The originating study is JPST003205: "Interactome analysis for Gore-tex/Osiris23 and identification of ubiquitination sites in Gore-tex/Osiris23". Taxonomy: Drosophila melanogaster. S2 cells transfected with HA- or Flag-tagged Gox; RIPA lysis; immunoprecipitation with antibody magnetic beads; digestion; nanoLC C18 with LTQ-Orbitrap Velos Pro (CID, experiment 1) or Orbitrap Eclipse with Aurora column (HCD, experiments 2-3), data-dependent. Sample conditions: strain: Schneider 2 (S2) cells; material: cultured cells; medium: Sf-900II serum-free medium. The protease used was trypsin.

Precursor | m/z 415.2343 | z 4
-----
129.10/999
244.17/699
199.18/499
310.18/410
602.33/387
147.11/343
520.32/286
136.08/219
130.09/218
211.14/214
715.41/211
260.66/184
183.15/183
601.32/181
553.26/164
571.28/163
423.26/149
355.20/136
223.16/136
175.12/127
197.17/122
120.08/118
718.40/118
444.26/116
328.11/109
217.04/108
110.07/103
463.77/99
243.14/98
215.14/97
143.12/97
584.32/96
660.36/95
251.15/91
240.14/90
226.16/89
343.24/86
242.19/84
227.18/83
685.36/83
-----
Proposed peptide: KLPSEKEPQTPLYK
Certainty: 90%
Lower-ranked matches: nothing close
Mods: none
Molecular formula: C76H124N18O23
Calculated monoisotopic mass: 1656.9087 Da
Error: -0.3 ppm
Protein match: Large ribosomal subunit protein eL20 (RpL18A, P41093)
Organism: Drosophila melanogaster
Order not shown by the fragments: K1-L2, P3-T10
Labelled peaks: 129.10 -> y1-H2O, 130.09 -> y1-NH3, 136.08 -> immonium Y, 147.11 -> y1, 242.19 -> b2, 260.66 -> y4++, 310.18 -> y2, 355.20 -> int(KEP), 423.26 -> y3, 520.32 -> y4, 571.28 -> int(PSEKE)